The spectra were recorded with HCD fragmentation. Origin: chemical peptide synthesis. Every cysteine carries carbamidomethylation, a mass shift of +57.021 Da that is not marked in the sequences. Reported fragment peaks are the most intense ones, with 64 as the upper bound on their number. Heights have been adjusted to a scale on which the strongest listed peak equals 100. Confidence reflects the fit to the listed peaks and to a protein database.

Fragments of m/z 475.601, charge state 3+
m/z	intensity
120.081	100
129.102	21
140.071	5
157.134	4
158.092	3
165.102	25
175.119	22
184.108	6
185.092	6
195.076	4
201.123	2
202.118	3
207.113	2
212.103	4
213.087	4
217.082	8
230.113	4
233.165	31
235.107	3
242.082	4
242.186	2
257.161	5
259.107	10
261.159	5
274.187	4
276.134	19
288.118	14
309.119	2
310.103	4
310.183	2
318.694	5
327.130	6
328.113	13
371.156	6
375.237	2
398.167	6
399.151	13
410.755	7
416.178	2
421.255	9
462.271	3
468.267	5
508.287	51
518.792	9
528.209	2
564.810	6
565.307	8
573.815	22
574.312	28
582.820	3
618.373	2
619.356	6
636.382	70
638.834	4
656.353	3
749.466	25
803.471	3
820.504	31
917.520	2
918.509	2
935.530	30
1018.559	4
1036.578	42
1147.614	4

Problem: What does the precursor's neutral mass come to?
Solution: Take the m/z, subtract 1.00728, multiply what remains by 3, and you get 1423.781 Da.

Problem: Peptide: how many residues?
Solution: 12 residues in total.

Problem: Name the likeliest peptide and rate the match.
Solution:
- IFQTDAIKSFVR: 0.99

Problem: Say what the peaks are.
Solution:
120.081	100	Imm-F
129.102	21	none
140.071	5	none
157.134	4	none
158.092	3	y1-NH3
165.102	25	none
175.119	22	y1
184.108	6	none
185.092	6	none
195.076	4	none
201.123	2	none
202.118	3	internal QT-CO
207.113	2	internal SF-CO
212.103	4	internal QT-H2O
213.087	4	none
217.082	8	internal TD
230.113	4	internal QT
233.165	31	a2
235.107	3	internal SF
242.082	4	none
242.186	2	internal IK
257.161	5	y2-NH3
259.107	10	none
261.159	5	b2
274.187	4	y2
276.134	19	internal FQ
288.118	14	internal TDA
309.119	2	none
310.103	4	none
310.183	2	y5-NH3++
318.694	5	y5++
327.130	6	none
328.113	13	none
371.156	6	none
375.237	2	y6++
398.167	6	none
399.151	13	none
410.755	7	y7++
416.178	2	internal QTDA
421.255	9	y3
462.271	3	internal KSFV
468.267	5	y8++
508.287	51	y4
518.792	9	y9++
528.209	2	none
564.810	6	none
565.307	8	none
573.815	22	y10-H2O++
574.312	28	y10-NH3++
582.820	3	y10++
618.373	2	y5-H2O
619.356	6	y5-NH3
636.382	70	y5
638.834	4	none
656.353	3	y11++
749.466	25	y6
803.471	3	y7-NH3
820.504	31	y7
917.520	2	none
918.509	2	y8-NH3
935.530	30	y8
1018.559	4	y9-H2O
1036.578	42	y9
1147.614	4	y10-NH3

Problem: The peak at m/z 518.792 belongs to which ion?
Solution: mz=518.792; ion=y9++; description=the last 9 residues (TDAIKSFVR), charge 2+

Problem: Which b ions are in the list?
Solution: b2.

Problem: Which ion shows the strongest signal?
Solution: At m/z 120.081: Imm-F, corresponding to the immonium ion of phenylalanine.

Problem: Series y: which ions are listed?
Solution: y1, y2, y3, y4, y5, y6, y7, y8, y9, y10 and y11.